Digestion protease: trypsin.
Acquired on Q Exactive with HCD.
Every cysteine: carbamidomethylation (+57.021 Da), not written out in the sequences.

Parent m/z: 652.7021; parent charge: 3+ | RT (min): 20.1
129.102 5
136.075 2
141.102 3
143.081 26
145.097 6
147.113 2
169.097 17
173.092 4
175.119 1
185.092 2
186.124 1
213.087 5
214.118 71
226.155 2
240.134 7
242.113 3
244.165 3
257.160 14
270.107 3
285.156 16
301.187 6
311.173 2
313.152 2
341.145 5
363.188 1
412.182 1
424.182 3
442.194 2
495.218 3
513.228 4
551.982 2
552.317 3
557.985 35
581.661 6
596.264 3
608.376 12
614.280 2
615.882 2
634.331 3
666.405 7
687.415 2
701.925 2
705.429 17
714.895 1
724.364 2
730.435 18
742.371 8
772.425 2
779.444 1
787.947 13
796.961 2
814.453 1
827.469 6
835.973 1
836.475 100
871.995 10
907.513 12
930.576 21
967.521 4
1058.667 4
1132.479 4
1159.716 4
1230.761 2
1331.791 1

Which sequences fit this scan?
#1 AAAAPDGATATKPKPPPIGPK [high, 99%]

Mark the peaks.
129.102 [y1-H2O], 141.102 [int AP-CO], 143.081 [b2], 145.097 [int AT-CO], 147.113 [y1], 169.097 [int AP], 173.092 [int AT], 185.092 [int PD-CO], 186.124 [a3], 213.087 [int PD], 214.118 [b3], 226.155 [y2-H2O], 240.134 [int AAP], 244.165 [y2], 257.160 [a4], 270.107 [int PDG], 285.156 [b4], 301.187 [y3], 311.173 [int AAAP], 341.145 [int APDG], 442.194 [int PDGAT], 513.228 [int PDGATA], 581.661 [y18(3+)], 608.376 [y6], 615.882 [y12(2+)], 666.405 [y13(2+)], 701.925 [y14(2+)], 705.429 [y7], 730.435 [y15(2+)], 787.947 [y16(2+)], 827.469 [y17-H2O(2+)], 836.475 [y17(2+)], 871.995 [y18(2+)], 907.513 [y19(2+)], 930.576 [y9], 1058.667 [y10], 1159.716 [y11], 1230.761 [y12]